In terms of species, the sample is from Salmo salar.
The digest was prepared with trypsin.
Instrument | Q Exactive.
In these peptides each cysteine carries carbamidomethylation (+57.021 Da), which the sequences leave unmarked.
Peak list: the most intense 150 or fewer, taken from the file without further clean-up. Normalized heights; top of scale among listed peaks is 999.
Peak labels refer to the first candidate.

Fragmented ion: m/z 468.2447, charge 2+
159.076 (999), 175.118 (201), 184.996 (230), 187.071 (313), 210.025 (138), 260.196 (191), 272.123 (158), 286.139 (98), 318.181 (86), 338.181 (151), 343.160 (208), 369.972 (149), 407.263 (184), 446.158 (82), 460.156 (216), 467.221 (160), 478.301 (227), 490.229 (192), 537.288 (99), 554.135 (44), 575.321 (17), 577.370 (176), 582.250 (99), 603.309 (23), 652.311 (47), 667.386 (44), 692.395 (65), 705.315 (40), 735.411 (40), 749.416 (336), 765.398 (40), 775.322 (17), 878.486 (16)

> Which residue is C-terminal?
K (lysine).

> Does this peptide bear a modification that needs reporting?
None.

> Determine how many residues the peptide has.
Number of residues: 9.

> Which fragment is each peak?
y2 260.196, y3 407.263, y4 478.301, y5 577.370, y6 692.395, y7 749.416, b2 187.071, a2 159.076, internal-GDV 272.123, internal-DVA 286.139, internal-VAF 318.181, internal-AGDV 343.160

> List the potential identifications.
DAGDVAFIK 99%